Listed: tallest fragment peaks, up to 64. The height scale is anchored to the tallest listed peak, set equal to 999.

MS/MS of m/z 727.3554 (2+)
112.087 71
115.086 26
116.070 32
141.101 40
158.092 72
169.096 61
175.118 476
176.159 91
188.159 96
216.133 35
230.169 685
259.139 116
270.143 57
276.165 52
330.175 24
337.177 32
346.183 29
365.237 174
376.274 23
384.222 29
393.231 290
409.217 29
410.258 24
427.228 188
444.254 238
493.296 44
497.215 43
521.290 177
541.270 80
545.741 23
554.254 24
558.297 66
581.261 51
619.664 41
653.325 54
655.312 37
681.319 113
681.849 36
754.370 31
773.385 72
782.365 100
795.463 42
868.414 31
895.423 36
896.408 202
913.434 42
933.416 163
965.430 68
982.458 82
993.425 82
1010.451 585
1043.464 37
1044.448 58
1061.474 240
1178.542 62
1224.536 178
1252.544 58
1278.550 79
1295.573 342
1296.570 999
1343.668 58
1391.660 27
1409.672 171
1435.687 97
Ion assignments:
y1 +R	175.118
y2 +T	276.165
y4 +PA	444.254
y5 +N	558.297
y7 +TN	773.385
y8 +C(cam)	933.416
y9 +Q	1061.474
b1 +(tmt)-Y	393.231
b2 +Q	521.290
b3 +C(cam)	681.319
b4 +T	782.365
b5 +N	896.408
b6 +N	1010.451
b8 +PA	1178.542
y1-NH3	158.092
y2-NH3	259.139
y3-NH3	330.175
y4-NH3	427.228
y5-NH3	541.270
y6-NH3	655.312
y9-H2O	1043.464
y9-NH3	1044.448
b6-NH3	993.425
a1	365.237
a2	493.296
a3	653.325
a4	754.370
a5	868.414
a6	982.458
PA-CO internal	141.101
PA internal	169.096
PAT internal	270.143
immonium R-NH3	112.087
intact tag	230.169
Sequences that fit:
1. (tmt)-YQC(cam)TNNPATR [confident]
Elemental formula: C57[13C]4H97N18[15N]O20S
Theoretical neutral mass: 1452.6983 Da
Explained intensity: 63%
Bonds covered: 8 of 9
Residues whose order the peaks leave open: P7-A8

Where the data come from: The sample analysed here came from Nematostella vectensis. Conditions of this sample: material: decellularized mesoglea (extracellular matrix). Peptides were produced with trypsin as the protease. These spectra were measured on Q Exactive.